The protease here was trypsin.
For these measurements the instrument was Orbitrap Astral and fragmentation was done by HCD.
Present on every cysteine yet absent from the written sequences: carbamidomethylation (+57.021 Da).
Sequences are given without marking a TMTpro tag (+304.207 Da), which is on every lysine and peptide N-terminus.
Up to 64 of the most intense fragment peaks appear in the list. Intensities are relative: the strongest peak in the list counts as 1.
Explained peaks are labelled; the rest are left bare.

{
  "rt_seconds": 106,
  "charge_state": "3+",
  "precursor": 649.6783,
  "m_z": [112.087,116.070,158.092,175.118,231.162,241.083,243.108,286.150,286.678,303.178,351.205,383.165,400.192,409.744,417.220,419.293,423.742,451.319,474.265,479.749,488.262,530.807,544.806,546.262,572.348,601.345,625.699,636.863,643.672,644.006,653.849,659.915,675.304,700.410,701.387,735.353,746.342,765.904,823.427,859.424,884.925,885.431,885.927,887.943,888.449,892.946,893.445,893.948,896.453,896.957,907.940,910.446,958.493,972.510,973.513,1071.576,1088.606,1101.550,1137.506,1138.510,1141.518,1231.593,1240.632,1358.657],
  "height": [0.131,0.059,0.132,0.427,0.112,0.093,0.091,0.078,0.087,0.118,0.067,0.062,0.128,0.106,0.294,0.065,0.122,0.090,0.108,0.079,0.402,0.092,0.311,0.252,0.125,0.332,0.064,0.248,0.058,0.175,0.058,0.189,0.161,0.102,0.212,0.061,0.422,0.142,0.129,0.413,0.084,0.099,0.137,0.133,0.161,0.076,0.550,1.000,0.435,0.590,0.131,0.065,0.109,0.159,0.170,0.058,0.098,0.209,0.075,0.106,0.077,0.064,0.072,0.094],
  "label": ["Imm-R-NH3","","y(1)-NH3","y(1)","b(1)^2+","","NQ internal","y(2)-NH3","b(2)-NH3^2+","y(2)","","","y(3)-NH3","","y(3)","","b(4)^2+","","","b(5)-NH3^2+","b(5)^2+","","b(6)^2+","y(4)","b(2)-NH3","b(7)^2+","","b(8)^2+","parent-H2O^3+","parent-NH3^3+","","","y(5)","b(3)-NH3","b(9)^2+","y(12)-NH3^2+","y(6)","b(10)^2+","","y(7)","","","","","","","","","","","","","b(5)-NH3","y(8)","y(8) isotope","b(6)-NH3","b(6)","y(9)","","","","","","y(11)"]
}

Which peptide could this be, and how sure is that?
RQQEELLAEENQR
Confidence: 0.99
Other possibilities: none found

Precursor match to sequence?
Computed m/z 649.6787, giving -0.6 ppm error.

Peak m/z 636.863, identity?
The peak at m/z 636.863 belongs to b(8)^2+, i.e. the first 8 residues (RQQEELLA), charge 2+.